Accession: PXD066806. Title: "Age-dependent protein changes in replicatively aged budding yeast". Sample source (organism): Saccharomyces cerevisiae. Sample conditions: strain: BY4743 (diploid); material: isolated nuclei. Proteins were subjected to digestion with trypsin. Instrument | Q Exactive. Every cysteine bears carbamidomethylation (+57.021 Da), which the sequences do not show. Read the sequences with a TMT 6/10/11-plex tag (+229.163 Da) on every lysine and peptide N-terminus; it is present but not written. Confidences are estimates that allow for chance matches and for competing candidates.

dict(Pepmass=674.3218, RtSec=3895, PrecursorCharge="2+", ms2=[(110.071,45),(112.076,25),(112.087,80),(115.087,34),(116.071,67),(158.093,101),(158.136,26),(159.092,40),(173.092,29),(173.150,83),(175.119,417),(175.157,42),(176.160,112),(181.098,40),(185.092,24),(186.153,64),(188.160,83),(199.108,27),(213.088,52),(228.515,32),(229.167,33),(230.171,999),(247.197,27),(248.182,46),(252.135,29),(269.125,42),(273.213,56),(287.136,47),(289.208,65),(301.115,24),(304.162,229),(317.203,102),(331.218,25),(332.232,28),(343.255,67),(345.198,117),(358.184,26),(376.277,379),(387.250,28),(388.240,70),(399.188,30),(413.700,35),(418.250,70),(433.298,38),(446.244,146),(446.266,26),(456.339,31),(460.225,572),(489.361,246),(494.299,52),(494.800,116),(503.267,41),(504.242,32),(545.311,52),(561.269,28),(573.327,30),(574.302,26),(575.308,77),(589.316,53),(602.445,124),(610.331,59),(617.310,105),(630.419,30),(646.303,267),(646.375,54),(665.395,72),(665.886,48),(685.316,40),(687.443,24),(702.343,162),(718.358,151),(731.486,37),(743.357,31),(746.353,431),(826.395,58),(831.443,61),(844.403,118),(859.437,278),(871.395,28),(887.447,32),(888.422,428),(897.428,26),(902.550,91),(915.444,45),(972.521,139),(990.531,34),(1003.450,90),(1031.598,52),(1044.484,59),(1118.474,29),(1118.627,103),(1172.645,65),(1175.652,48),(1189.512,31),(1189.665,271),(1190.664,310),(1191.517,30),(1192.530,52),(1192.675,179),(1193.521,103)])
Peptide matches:
1. DDWPTAEER (99%)
Mods: only the fixed ones | Formula: C55[13C]4H87N14[15N]O21 | Calculated monoisotopic mass: 1346.6305 Da | Error: -1.1 ppm | Organism: Saccharomyces cerevisiae | Measured neutral mass: 1346.629 Da | Stretches of unproven order: none
Marked peaks: 175.119 y1; 304.162 y2; 504.242 y4; 702.343 y6; 888.422 y7; 1003.450 y8; 345.198 b1; 460.225 b2; 646.303 b3; 743.357 b4; 844.403 b5; 915.444 b6; 1044.484 b7; 158.093 y1-NH3; 287.136 y2-NH3; 685.316 y6-NH3; 871.395 y7-NH3; 826.395 b5-H2O; 897.428 b6-H2O; 317.203 a1; 887.447 a6; 399.188 int PTAE; 112.087 Imm-R-NH3; 159.092 Imm-W; 230.171 tag ion